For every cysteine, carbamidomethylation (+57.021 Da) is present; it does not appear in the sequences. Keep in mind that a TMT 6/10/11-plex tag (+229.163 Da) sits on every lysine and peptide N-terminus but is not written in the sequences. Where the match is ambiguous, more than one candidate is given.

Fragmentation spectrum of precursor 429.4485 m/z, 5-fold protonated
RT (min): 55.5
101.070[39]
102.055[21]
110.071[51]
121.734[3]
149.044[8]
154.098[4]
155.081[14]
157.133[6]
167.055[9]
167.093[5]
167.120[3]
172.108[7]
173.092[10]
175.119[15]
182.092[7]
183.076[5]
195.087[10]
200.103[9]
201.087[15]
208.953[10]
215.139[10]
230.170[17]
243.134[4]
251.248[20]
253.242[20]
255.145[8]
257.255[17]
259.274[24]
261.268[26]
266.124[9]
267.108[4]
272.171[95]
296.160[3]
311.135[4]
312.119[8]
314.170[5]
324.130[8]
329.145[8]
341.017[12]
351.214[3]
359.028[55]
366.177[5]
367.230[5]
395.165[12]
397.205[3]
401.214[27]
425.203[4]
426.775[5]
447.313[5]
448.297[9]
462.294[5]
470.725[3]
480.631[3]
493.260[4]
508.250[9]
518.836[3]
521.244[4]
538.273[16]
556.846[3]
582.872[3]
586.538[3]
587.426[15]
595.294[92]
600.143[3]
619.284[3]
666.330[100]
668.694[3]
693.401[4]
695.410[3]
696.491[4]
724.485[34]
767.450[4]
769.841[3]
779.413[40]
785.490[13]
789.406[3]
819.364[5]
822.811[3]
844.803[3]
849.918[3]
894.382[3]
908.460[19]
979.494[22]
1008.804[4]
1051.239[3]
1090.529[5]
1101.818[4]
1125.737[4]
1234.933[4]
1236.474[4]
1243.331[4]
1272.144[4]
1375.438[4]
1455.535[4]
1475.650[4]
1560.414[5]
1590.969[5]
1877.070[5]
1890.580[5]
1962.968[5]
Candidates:
1. KHQALQAELAGHEPR 99%
Precursor mass error: -0.1 ppm
Share of listed intensity explained: 64%
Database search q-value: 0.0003
Species: Mytilus galloprovincialis
Residues whose order the peaks leave open: none
Peak assignments:
y6+: 666.330
y2+: 272.171
y5+: 595.294
imm. H: 110.071
y7+: 779.413
imm. Q: 101.070
b2+: 724.485
y3+: 401.214
y9+: 979.494
imm. E: 102.055
y8+: 908.460
tag ion: 230.170
y4+: 538.273
y1+: 175.119
int. AE: 201.087
b1+: 587.426
int. AGHE: 395.165
int. AE-CO: 173.092
int. EL-CO: 215.139
int. GH: 195.087
int. QA: 200.103
int. HQ: 266.124
int. QAE: 329.145
y2-NH3+: 255.145
int. GHE: 324.130
int. QA-CO: 172.108
int. AEL: 314.170
int. AE-H2O: 183.076
b4++: 462.294
b3++: 426.775
int. GH-CO: 167.093
y10-NH3+: 1090.529
int. QAE-H2O: 311.135
y4-NH3+: 521.244
int. HE: 267.108
a2+: 696.491
int. EL: 243.134
b5++: 518.836
int. AEL-H2O: 296.160

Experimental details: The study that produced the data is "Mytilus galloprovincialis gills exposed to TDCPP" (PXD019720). Source species: Mytilus galloprovincialis. Proteins were cut into peptides with trypsin. Note that the instrument was LTQ Orbitrap Elite.